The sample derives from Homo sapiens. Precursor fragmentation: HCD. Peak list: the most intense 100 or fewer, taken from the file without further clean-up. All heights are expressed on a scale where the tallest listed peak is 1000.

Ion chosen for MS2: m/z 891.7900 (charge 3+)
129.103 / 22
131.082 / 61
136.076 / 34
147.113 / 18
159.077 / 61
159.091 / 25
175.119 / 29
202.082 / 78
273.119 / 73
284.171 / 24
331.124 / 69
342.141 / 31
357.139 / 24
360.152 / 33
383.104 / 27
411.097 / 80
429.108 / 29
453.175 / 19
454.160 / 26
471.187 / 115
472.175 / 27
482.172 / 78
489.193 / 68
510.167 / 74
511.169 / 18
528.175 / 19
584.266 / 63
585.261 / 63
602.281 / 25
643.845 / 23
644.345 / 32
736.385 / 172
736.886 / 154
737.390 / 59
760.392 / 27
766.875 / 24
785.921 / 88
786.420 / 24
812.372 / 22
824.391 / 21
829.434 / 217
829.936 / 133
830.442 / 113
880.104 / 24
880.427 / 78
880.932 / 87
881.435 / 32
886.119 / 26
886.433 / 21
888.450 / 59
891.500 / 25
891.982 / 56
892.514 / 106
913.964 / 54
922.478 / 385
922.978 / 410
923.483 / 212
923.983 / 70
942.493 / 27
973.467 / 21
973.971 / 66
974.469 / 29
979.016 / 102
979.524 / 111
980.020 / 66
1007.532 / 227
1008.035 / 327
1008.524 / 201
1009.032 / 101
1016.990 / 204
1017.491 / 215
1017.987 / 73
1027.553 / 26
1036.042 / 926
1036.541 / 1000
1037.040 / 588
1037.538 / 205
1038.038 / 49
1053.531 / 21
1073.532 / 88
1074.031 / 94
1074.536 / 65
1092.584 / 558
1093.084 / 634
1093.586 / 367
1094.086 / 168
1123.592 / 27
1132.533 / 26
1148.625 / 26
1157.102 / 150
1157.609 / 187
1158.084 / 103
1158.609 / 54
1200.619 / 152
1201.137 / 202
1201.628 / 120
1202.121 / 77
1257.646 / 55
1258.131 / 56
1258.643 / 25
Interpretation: SANSELGGIWSVGQRIWQRDFPGI
Conf.: 0.90
Modifications: none; Chemical formula: C120H181N35O35; Calculated mass: 2672.3459 Da; Protein match: COP9 signalosome complex subunit 8 (COPS8, Q99627); Species: Homo sapiens; Observed mass: 2672.348 Da
Fragment assignments: 644.35 is y10++; 1008.04 is y17++; 1201.14 is y21++; 1258.13 is y22++; 159.08 is b2; 273.12 is b3; 360.15 is b4; 489.19 is b5; 602.28 is b6; 1027.55 is y18-H2O++; 342.14 is b4-H2O; 471.19 is b5-H2O; 584.27 is b6-H2O; 812.37 is b9-NH3; 131.08 is a2; 886.12 is p-NH3+++; 331.12 is int. NSE; 159.09 is immonium W; 1201.63 is y21++ isotope; 1202.12 is y21++ 2nd isotope; 1258.64 is y22++ isotope